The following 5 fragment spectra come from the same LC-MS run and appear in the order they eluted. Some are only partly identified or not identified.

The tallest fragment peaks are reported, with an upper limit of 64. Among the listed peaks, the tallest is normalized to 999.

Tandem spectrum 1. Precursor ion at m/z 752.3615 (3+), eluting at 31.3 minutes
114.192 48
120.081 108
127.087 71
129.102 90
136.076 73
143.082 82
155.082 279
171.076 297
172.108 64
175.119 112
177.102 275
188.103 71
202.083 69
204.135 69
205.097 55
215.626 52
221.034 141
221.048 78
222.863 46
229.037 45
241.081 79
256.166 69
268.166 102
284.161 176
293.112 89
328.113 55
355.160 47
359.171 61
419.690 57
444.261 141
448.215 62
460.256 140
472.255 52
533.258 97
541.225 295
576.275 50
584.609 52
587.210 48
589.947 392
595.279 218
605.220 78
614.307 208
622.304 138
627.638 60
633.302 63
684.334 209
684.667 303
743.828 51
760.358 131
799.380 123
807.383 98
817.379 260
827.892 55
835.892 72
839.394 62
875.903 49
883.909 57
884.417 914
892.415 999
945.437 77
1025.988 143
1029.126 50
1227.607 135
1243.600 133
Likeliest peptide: GFPGLP(ox)GPSGEP(ox)GKQGPSGASGER
Confidence: 0.65
Lower-ranked matches: GFPGLP(ox)GP(ox)SGEPGKQGPSGASGER (prob. 0.05)
Precursor neutral mass: 2254.063 Da
Peak annotations under the best match:
175.119	y1
448.215	y4
576.275	y6
760.358	y8
817.379	y9
945.437	y10
1243.600	y13
622.304	y13^2
807.383	y17^2
835.892	y18^2
892.415	y19^2
1025.988	y22^2
684.334	y22^3
205.097	b2
359.171	b4
472.255	b5
177.102	a2
444.261	a5
268.166	PGL internal
284.161	GLP(ox) internal
355.160	P(ox)GPS internal
541.225	P(ox)GPSGE internal
120.081	imm(F)
684.667	y22^3+i

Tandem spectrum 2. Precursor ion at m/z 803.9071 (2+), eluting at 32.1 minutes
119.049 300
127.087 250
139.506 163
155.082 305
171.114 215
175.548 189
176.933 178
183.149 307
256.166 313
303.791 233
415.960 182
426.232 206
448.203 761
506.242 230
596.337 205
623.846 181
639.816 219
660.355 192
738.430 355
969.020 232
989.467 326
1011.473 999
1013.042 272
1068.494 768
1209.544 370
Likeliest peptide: GLTGPIGP(ox)P(ox)GPAGAP(ox)GDK
Confidence: 0.20
Lower-ranked matches: GLTGPIGPP(ox)GP(ox)AGAP(ox)GDK (prob. 0.20)
Precursor neutral mass: 1605.800 Da
Peak annotations under the best match:
1011.473	y11
506.242	y11^2
1068.494	y12
639.816	y14^2
171.114	b2
426.232	b5
596.337	b7

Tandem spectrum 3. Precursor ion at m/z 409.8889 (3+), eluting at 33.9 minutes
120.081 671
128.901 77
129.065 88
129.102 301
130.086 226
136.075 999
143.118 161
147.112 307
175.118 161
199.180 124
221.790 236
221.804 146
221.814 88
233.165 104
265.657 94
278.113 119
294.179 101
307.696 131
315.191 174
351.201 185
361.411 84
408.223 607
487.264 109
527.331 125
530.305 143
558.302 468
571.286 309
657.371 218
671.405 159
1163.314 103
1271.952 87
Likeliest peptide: TWK(me)GAVYGGFK
Confidence: 0.85
Lower-ranked matches: none in contention
Molecular formula: C60H86N14O14; Precursor mass error: +0.1 ppm; Explained intensity: 70%; Cleavages seen: 7 of 10; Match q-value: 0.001; Precursor neutral mass: 1226.645 Da
Peak annotations:
147.112	y1
294.179	y2
351.201	y3
408.223	y4
571.286	y5
487.264	b4
558.302	b5
657.371	b6
129.102	y1-H2O
130.086	y1-NH3
530.305	a5
129.065	GA internal
278.113	YGG internal
120.081	imm(F)
136.075	imm(Y)

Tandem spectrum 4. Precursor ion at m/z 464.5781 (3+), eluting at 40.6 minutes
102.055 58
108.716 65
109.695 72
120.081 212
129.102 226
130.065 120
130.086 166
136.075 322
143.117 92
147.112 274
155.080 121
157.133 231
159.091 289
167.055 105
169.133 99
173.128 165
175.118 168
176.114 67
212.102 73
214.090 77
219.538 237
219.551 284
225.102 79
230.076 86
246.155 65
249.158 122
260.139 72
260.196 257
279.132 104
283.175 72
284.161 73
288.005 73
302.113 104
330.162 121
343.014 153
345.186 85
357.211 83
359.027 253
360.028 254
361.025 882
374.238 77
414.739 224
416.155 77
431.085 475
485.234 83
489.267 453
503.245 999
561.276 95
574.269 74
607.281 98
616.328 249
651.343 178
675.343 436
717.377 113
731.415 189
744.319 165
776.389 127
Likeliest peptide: unassigned
Precursor neutral mass: 1390.712 Da

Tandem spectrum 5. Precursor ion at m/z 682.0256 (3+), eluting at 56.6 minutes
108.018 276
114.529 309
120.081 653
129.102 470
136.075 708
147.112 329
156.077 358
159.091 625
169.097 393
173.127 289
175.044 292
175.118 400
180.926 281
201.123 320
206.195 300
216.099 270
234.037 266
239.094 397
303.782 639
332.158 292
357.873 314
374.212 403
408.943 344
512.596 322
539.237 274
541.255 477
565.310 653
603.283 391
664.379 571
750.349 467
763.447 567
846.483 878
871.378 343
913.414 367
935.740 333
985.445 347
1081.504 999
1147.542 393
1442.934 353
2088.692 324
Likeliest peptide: K(fo)VTHAVVTVPAYFNDAQR
Confidence: 0.75
Lower-ranked matches: KVT(fo)HAVVTVPAYFNDAQR (prob. 0.15)
Precursor neutral mass: 2043.055 Da
Peak annotations under the best match:
175.118	y1
374.212	y3
603.283	y5
750.349	y6
913.414	y7
1081.504	y9
541.255	y9^2
565.310	b5
664.379	b6
763.447	b7
846.483	b8-H2O
129.102	a1
169.097	PA internal
173.127	VT-CO internal
201.123	VT internal
332.158	PAY internal
120.081	imm(F)
136.075	imm(Y)

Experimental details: This one is from Homo sapiens. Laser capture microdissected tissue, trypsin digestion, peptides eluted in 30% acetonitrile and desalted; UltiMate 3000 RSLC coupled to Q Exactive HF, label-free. Experimental condition: material: lung tissue, laser capture microdissected; clinical group: idiopathic pulmonary fibrosis. Digestion protease: trypsin. MS2 spectra: HCD, acquired on Q Exactive HF.